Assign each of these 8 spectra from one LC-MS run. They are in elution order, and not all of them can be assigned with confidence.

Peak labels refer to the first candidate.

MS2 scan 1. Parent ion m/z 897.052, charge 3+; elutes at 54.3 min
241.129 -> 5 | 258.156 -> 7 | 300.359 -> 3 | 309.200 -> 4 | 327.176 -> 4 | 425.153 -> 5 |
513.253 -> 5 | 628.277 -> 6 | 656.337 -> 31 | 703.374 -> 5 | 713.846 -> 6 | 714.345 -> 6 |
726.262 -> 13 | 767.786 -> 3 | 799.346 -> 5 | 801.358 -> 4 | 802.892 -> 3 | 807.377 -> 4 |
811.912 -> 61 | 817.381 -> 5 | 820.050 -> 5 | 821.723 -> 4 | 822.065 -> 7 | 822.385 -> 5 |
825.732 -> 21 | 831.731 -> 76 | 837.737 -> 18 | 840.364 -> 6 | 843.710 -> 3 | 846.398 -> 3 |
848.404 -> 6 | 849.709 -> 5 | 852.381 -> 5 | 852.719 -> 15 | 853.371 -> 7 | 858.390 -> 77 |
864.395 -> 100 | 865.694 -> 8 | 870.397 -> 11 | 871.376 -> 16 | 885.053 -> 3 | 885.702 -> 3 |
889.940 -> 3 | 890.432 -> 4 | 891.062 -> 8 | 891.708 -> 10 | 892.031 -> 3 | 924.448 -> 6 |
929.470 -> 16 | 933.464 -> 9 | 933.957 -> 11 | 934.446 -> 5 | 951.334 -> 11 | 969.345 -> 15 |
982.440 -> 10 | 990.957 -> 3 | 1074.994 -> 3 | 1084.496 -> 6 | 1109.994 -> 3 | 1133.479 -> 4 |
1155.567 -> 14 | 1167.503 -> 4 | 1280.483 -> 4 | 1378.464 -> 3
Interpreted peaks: 241.129 b2-NH3, 258.156 b2, 327.176 b3-H3PO4, 425.153 b3, 513.253 b4-H3PO4, 628.277 b5-H3PO4, 656.337 y12++, 703.374 y7, 713.846 y13++, 714.345 y13++ isotope, 726.262 b5, 767.786 b12++, 811.912 y15++, 864.395 precursor-H3PO4+++, 889.940 y17-H3PO4++, 929.470 y9, 933.464 y18-H3PO4++, 969.345 b8-H3PO4, 982.440 y18++, 990.957 y19-H3PO4++, 1155.567 y11, 1167.503 y21-H3PO4++, 1280.483 b11-H3PO4, 1378.464 b11
Candidate: TRS(+79.97)WDSSS(+79.97)PVDRPEPEAASPTTR, high
PTMs: phosphorylation on S3 and phosphorylation on S8
Theoretical neutral mass: 2688.1218 Da
Matched intensity: 46%
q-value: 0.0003
Protein: Zinc finger C3HC-type protein 1 (ZC3HC1, Q86WB0)
Taxon: Homo sapiens

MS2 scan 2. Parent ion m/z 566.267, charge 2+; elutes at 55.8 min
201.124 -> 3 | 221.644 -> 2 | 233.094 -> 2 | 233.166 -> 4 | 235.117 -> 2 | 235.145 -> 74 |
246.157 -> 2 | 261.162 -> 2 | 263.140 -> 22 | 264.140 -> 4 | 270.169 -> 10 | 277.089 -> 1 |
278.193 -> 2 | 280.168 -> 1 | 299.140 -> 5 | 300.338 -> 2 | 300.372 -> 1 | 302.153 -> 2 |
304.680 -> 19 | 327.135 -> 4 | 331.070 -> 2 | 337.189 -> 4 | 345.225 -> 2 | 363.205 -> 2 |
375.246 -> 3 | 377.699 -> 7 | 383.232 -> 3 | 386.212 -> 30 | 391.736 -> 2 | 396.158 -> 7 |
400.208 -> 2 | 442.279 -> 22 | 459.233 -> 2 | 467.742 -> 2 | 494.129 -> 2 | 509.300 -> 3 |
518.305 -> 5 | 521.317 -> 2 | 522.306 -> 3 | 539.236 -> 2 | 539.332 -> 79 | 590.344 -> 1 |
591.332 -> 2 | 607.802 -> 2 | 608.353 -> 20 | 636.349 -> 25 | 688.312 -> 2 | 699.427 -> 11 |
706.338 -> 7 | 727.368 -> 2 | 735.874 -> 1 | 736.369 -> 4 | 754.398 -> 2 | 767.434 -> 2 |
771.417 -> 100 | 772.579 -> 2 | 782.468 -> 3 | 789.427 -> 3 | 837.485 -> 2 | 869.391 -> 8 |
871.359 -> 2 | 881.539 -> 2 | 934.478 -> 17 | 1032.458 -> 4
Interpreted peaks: 221.644 y4++, 235.145 a2, 246.157 y2, 263.140 b2, 270.169 y5++, 299.140 YY-CO internal, 304.680 y6-H3PO4++, 327.135 YY internal, 331.070 YS(+79.97) internal, 345.225 y3, 386.212 y7-H3PO4++, 442.279 y4, 467.742 y8-H3PO4++, 522.306 y5-NH3, 539.332 y5, 608.353 y6-H3PO4, 688.312 y6-H2O, 706.338 y6, 771.417 y7-H3PO4, 869.391 y7, 934.478 y8-H3PO4, 1032.458 y8
Candidate: VYYS(+79.97)PPVAR, very high
PTMs: phosphorylation on S4
Theoretical neutral mass: 1130.5162 Da
Matched intensity: 76%
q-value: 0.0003
Protein: Microtubule cross-linking factor 2 (MTCL2, O94964)
Taxon: Homo sapiens

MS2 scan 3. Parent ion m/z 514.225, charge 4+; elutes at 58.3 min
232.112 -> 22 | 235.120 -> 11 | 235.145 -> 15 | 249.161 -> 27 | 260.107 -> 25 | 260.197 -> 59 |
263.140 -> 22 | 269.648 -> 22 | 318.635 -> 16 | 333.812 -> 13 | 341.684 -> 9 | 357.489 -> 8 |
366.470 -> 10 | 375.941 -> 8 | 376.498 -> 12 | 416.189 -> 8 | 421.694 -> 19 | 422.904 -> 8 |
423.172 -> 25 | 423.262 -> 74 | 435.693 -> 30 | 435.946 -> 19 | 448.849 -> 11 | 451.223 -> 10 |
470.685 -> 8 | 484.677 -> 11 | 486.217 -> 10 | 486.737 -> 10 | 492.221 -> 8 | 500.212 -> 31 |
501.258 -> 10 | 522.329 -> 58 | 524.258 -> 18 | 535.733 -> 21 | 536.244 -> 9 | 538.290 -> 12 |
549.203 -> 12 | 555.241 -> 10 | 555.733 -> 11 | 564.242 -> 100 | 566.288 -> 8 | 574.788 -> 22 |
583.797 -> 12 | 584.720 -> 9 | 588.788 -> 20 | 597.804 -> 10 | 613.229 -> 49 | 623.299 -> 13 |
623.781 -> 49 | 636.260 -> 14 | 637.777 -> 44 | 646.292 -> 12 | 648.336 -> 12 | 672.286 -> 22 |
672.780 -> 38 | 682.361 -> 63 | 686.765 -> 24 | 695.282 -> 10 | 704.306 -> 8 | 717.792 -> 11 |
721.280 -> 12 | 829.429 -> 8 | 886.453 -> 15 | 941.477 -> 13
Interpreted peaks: 232.112 C(+57.02)V-CO internal, 235.120 PH internal, 235.145 VY-CO internal, 260.107 C(+57.02)V internal, 260.197 y2, 263.140 VY internal, 318.635 b5-H3PO4++, 341.684 y5++, 366.470 b8+++, 423.172 C(+57.02)VY internal, 423.262 y3, 435.693 b7-H3PO4++, 484.677 b7++, 492.221 PHEAG internal, 500.212 b8-H3PO4++, 522.329 y4, 535.733 b9-H3PO4++, 549.203 b8++, 564.242 b10-H3PO4++, 584.720 b9++, 613.229 b10++, 636.260 b5-H3PO4, 637.777 b11-H3PO4++, 682.361 y5, 686.765 b11++, 717.792 b12-H3PO4++, 829.429 y6, 886.453 y7
Candidate: S(+79.97)RSRS(+79.97)PHEAGFC(+57.02)VYLK, low; alternatively SRS(+79.97)RS(+79.97)PHEAGFC(+57.02)VYLK, very low; alternatively S(+79.97)RS(+79.97)RSPHEAGFC(+57.02)VYLK, very low
Protein: RNA-binding protein 12 (RBM12, Q9NTZ6)
Taxon: Homo sapiens

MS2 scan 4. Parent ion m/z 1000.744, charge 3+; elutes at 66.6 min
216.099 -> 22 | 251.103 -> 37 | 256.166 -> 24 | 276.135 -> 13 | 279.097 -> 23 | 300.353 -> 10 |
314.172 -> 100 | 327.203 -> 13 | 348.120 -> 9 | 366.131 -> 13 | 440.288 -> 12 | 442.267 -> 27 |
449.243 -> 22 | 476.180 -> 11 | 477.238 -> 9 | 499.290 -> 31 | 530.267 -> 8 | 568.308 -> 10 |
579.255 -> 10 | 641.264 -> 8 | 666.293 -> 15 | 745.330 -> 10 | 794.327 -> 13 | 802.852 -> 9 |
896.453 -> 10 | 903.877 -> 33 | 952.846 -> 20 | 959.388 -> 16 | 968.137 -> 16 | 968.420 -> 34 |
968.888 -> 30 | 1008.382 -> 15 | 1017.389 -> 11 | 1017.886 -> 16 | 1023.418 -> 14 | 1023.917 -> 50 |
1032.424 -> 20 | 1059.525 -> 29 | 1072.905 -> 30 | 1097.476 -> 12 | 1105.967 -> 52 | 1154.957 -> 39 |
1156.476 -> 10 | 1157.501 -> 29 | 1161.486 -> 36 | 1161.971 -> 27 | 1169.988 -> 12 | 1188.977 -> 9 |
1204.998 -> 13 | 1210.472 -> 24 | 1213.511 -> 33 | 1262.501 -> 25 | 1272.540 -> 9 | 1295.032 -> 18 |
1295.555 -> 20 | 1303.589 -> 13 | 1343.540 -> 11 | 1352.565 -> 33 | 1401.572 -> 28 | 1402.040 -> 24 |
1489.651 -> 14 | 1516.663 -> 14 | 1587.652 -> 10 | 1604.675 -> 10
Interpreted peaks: 216.099 SQ internal, 251.103 YS internal, 276.135 QF internal, 279.097 DY internal, 314.172 b3, 327.203 y3-H2O, 348.120 DYS-H2O internal, 366.131 DYS internal, 442.267 y4, 449.243 a4, 477.238 b4, 499.290 y5, 530.267 y10-H3PO4++, 568.308 y6-H3PO4, 579.255 y10++, 666.293 y6, 745.330 y14-H3PO4++, 794.327 y14++, 802.852 y15-H3PO4++, 896.453 y9-H3PO4, 903.877 y17-H3PO4++, 1008.382 y18-H2O++, 1017.389 y18++, 1017.886 y18++ isotope, 1032.424 y19-H3PO4++, 1059.525 y10-H3PO4, 1072.905 y19-NH3++, 1105.967 y20-H3PO4++, 1154.957 y20++, 1157.501 y10, 1169.988 y21-H3PO4++, 1210.472 y21-NH3++, 1213.511 y22-H3PO4++, 1262.501 y22++, 1272.540 y11, 1295.032 y23-H3PO4++, 1303.589 y12-H3PO4, 1352.565 y24-H3PO4++, 1401.572 y12, 1489.651 y14-H3PO4, 1587.652 y14, 1604.675 y15-H3PO4
Candidate: VVDYSQFQESDDADEDYGRDS(+79.97)GPPTK, very high
PTMs: phosphorylation on S21
Theoretical neutral mass: 2999.1982 Da
Matched intensity: 68%
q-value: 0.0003
Protein: Nuclear ubiquitous casein and cyclin-dependent kinase substrate 1 (NUCKS1, Q9H1E3)
Taxon: Homo sapiens

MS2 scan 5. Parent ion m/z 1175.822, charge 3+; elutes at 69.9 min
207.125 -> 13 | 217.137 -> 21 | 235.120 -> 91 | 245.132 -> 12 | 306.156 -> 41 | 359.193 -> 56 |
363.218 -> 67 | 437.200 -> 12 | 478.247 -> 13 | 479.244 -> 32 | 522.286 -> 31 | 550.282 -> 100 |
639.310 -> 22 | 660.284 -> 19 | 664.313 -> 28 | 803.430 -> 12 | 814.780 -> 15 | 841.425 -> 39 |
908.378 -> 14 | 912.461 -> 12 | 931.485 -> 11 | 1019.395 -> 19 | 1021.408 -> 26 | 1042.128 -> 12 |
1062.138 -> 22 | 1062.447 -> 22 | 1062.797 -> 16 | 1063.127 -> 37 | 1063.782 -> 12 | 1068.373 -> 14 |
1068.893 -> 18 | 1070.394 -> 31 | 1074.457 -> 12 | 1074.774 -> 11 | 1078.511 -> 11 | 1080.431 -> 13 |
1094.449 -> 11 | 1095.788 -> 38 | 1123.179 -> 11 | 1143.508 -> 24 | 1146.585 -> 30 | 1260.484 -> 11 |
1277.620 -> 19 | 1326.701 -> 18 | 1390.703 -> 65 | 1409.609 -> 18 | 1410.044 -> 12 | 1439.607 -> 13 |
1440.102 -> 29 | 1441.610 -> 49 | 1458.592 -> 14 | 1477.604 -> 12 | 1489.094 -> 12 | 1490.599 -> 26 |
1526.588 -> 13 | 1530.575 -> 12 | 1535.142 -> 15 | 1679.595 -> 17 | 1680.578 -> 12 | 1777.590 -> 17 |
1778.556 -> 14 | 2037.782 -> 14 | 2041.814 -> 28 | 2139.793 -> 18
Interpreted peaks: 217.137 a2, 245.132 b2, 306.156 PHA internal, 359.193 y3, 479.244 b4, 522.286 a5, 550.282 b5, 639.310 b12++, 660.284 y6, 803.430 b8, 931.485 b9, 1068.373 y19++, 1078.511 b10, 1094.449 y30+++, 1277.620 b12, 1326.701 b13-CH4SO, 1390.703 b13, 1439.607 y27-H3PO4++, 1440.102 y27-H3PO4++ isotope, 1535.142 b29-H3PO4++, 2037.782 y19-H3PO4
Candidate: MLPHAPGVQM(+15.99)QAIPEDAVHEDS(+79.97)GDEDGEDPDK, high
PTMs: oxidation on M10 and phosphorylation on S22
Theoretical neutral mass: 3524.4385 Da
Matched intensity: 37%
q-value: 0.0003
Protein: Histone deacetylase 2 (HDAC2, Q92769)
Taxon: Homo sapiens

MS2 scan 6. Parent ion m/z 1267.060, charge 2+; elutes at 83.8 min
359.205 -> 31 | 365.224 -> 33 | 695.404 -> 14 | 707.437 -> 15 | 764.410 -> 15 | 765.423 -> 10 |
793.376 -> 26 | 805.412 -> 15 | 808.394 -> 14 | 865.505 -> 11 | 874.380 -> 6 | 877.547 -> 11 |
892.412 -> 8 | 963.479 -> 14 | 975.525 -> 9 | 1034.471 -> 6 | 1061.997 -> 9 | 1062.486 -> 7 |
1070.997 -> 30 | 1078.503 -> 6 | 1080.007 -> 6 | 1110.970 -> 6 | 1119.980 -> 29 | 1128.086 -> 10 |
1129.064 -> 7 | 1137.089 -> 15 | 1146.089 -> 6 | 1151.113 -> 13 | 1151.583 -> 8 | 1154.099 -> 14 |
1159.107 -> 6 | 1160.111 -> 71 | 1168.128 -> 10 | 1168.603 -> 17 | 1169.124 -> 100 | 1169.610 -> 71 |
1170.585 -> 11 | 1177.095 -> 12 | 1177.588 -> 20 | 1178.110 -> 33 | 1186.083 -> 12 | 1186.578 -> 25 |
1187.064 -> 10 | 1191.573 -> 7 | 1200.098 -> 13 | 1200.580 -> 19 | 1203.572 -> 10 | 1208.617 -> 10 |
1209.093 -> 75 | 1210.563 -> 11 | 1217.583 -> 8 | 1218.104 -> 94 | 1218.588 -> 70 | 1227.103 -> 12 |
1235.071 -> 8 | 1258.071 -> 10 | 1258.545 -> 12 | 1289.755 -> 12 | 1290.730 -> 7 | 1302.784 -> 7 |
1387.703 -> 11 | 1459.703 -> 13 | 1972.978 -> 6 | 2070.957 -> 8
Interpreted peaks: 359.205 y3, 695.404 y6-H3PO4, 793.376 y6, 865.505 y8-H3PO4, 874.380 b9-H2O, 963.479 y8, 1078.503 y9, 1191.573 y10, 1258.071 precursor-H2O++, 1258.545 precursor-NH3++, 1289.755 y12-H3PO4, 1387.703 y12
Candidate: AGM(+15.99)SSNQSISS(+79.97)PVLDAVPRT(+79.97)PSR, low; alternatively AGM(+15.99)SSNQSIS(+79.97)SPVLDAVPRT(+79.97)PSR, very low; alternatively AGM(+15.99)SS(+79.97)NQSISSPVLDAVPRT(+79.97)PSR, very low; alternatively AGM(+15.99)S(+79.97)SNQSISSPVLDAVPRT(+79.97)PSR, very low

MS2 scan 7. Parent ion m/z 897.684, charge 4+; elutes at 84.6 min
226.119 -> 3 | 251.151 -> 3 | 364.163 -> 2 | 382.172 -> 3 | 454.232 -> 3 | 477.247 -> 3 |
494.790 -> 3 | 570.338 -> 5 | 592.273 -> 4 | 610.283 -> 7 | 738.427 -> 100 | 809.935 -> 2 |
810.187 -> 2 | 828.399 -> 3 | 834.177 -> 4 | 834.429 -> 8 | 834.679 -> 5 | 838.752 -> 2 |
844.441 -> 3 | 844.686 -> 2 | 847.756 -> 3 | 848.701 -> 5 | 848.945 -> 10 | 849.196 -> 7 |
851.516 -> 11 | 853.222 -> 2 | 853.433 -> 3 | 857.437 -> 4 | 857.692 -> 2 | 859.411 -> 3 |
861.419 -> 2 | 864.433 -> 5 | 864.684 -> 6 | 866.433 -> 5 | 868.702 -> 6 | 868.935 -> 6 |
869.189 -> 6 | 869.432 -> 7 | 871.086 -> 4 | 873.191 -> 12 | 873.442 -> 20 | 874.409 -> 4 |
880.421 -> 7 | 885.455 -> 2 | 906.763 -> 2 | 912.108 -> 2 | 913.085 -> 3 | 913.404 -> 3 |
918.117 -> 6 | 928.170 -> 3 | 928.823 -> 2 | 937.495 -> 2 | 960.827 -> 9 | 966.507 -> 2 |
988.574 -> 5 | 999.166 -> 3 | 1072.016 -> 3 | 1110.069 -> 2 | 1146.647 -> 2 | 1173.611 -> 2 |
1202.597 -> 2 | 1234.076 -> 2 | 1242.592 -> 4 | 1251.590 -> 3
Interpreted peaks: 226.119 PQ internal, 251.151 HL internal, 382.172 b4-H3PO4, 454.232 PQLD internal, 494.790 y10++, 570.338 y6, 610.283 b6-H3PO4, 738.427 y8, 834.177 y31++++, 834.429 y31++++ isotope, 834.679 y31++++ 2nd isotope, 838.752 y24+++, 851.516 y9, 873.191 precursor-H3PO4++++, 873.442 precursor-H3PO4++++ isotope, 913.085 b24+++, 937.495 y19++, 960.827 y27+++, 988.574 y10, 999.166 y28+++, 1110.069 y22++, 1146.647 y12, 1202.597 b10, 1251.590 b23-H3PO4++
Candidate: SS(+79.97)PQLDPLRKS(+79.97)PTM(+15.99)EQAVQTASAHLPAPAAVGR, low; alternatively S(+79.97)SPQLDPLRKS(+79.97)PTM(+15.99)EQAVQTASAHLPAPAAVGR, very low
Protein: Protein LSM14 homolog A (LSM14A, Q8ND56)
Taxon: Homo sapiens

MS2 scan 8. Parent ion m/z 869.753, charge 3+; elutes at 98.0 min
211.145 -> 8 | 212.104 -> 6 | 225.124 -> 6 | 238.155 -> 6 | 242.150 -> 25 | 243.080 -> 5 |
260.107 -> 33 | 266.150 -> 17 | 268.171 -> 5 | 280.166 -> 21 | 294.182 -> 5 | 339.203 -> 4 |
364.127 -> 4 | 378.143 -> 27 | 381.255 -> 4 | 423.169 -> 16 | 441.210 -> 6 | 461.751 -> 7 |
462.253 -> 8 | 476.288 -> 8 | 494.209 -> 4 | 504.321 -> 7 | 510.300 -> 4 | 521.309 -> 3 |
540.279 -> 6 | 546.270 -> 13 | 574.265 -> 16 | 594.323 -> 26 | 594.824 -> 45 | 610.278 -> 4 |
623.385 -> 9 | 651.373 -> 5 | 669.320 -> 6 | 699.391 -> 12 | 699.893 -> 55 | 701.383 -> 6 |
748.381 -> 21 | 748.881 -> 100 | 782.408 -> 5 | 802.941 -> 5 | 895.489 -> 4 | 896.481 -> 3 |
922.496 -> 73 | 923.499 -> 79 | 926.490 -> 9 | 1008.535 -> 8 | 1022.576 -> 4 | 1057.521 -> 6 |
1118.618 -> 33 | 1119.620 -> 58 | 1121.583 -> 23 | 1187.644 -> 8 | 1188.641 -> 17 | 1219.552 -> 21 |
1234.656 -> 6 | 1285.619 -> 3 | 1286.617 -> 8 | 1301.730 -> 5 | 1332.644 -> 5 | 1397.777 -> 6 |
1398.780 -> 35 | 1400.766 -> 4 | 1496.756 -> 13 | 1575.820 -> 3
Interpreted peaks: 243.080 b2-NH3, 260.107 b2, 294.182 y2, 423.169 b3, 494.209 b4, 504.321 y4, 610.278 y10++, 1008.535 y18-H3PO4++, 1057.521 y18++, 1121.583 y10-H3PO4, 1219.552 y10, 1234.656 y11-H3PO4, 1332.644 y11
Candidate: MQYAPNTQVEILPQGHES(+79.97)PIFK, high
PTMs: phosphorylation on S18
Theoretical neutral mass: 2606.2240 Da
Matched intensity: 14%
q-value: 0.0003
Protein: Macrophage-capping protein (CAPG, P40121)
Taxon: Homo sapiens

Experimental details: The sample was taken from Homo sapiens. SDS/TCEP lysis, SP3 digestion with Lys-C/trypsin, TiO2 then Fe-NTA phosphopeptide enrichment, high-pH C18 fractionation into 12 concatenated fractions; SILAC (light/medium/heavy) analysed on Q Exactive HF-X. The sample: strain: Jurkat (CD22BBz CAR clone) co-incubated with NALM6; material: cells; time: 15 min co-incubation; extract: phosphopeptides (TiO2 and Fe-NTA enrichment); fraction: high pH fraction 11. Peptides were produced with trypsin as the protease. Fragmentation by HCD; spectra measured on Q Exactive HF-X.